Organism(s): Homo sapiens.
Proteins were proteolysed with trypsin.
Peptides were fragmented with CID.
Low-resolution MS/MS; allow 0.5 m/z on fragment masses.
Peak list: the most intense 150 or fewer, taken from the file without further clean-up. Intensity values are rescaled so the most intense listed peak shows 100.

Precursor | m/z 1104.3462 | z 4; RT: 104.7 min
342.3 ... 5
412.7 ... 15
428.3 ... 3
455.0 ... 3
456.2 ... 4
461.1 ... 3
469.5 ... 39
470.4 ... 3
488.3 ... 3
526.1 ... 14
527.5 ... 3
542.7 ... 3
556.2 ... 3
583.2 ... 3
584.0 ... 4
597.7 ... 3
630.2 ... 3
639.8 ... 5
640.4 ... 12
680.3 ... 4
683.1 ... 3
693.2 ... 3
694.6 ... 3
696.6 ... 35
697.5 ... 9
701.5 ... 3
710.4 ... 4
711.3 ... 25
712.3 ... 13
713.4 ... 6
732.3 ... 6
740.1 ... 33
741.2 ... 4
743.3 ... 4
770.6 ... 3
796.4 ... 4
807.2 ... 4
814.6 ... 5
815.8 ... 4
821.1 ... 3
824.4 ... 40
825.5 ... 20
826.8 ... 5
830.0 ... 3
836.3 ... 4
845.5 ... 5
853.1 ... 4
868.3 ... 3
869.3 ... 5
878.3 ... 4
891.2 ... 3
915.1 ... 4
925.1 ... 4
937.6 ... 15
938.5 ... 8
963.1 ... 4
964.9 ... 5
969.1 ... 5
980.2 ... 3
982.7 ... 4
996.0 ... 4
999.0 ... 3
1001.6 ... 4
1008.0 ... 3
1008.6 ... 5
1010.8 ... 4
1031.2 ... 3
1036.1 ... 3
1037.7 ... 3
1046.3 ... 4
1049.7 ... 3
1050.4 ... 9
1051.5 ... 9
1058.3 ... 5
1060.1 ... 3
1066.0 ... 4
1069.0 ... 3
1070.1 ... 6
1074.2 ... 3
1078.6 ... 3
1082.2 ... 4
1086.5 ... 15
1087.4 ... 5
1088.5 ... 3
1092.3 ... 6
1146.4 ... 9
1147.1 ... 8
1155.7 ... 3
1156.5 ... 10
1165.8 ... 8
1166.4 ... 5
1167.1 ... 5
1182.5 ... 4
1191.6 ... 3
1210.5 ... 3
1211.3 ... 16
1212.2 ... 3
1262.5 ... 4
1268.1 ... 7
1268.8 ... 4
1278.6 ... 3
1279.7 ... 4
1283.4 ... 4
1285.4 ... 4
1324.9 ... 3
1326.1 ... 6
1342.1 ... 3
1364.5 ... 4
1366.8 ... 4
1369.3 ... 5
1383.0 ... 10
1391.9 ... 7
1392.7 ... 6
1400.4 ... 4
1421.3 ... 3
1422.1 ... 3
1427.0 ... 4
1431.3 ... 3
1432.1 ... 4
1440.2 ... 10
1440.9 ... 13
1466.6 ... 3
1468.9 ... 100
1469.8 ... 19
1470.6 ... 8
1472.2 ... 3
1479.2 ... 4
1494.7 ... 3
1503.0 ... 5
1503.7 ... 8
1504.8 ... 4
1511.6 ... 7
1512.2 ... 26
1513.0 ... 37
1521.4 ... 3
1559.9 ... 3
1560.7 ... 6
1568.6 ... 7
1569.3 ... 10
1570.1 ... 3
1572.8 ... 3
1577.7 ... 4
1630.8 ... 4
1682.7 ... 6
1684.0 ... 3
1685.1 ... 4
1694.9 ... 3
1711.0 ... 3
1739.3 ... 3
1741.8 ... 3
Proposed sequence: [TMT6plex]-VVSPVLILDLISGDDDLEAQEDVTLEHLPESVLQDVIR with an M+1 precursor
Confidence: 70%
Could also be: [TMT6plex]-VVSPVLILDLISGDDDLEAQEDVTLEHLPESVLQ[Deamidated]DVIR (5%); [TMT6plex]-VVSPVLILDLISGDDDLEAQ[Deamidated]EDVTLEHLPESVLQDVIR (5%)
Protein match: Exocyst complex component 7 (EXOC7, Q9UPT5)
Location: 164-201
Neutral mass: 4413.356 Da (M+1 peak)
Fragment annotation (best match): {"412.7": "b6++ or y7-H2O++", "428.3": "b2", "469.5": "b7++", "526.1": "b8++", "630.2": "y5", "696.6": "b11++", "711.3": "b5", "712.3": "b5 isotope", "740.1": "b12++", "743.3": "y6", "824.4": "b6", "825.5": "b6 isotope", "937.6": "b7", "938.5": "b7 isotope", "1050.4": "b8", "1146.4": "y20++", "1155.7": "y10", "1268.8": "y11", "1391.9": "b11", "1512.2": "y27++"}